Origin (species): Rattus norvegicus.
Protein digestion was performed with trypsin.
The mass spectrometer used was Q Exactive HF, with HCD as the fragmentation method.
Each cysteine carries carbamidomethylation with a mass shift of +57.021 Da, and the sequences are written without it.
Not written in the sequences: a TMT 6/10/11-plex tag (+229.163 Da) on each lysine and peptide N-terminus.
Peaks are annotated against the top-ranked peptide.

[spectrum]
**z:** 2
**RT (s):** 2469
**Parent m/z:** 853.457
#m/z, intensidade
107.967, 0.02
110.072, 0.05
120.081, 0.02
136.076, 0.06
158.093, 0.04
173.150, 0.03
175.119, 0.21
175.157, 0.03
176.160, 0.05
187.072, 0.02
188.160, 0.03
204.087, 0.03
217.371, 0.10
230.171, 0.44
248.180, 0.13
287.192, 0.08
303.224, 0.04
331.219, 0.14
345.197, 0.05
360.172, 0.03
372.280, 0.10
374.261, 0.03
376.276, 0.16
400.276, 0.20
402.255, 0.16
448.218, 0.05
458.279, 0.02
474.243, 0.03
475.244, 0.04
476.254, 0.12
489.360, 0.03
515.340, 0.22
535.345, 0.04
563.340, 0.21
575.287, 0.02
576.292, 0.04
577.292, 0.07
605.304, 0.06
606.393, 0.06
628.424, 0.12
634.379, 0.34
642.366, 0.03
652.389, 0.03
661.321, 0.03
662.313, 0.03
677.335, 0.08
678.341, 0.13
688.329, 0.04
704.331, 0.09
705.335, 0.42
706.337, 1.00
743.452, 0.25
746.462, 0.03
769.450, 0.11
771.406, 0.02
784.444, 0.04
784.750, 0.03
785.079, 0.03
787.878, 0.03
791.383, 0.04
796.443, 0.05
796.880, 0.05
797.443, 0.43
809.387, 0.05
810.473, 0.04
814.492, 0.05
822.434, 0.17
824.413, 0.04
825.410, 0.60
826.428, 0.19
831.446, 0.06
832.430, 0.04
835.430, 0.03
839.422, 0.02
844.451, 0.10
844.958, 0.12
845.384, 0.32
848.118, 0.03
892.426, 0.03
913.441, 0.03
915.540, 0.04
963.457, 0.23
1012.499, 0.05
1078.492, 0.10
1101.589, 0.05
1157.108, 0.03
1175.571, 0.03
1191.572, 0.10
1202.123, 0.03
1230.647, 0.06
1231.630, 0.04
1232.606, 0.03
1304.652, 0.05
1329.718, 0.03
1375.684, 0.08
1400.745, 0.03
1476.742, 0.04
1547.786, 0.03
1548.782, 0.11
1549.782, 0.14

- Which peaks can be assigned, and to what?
  y1-NH3 at 158.09 | y1 at 175.12 | cleaved tag at 230.17 | a1 at 303.22 | b1 at 331.22 | y3-NH3 at 360.17 | a2 at 374.26 | b2 at 402.26 | b3 at 515.34 | y5 at 605.30 | b4 at 628.42 | b5 at 743.45 | y7 at 791.38 | b6 at 814.49 | prec-H2O^2+ at 844.45 | prec-H2O^2+ isotope at 844.96 | y8 at 892.43 | b7 at 915.54 | y9 at 963.46 | y10 at 1078.49 | b9 at 1101.59 | y11 at 1191.57 | b10 at 1230.65 | y12 at 1304.65 | b11 at 1329.72 | y13 at 1375.68 | b12 at 1400.75

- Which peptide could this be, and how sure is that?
  TALIN[Deamidated]ATGEEVAMR (99%)

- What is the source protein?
  Prelamin-A/C (Lmna, P48679), residues 528 to 541 (not unique: other genes encoding it, 1).

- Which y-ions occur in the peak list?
  y1, y5, y7, y8, y9, y10, y11, y12 and y13.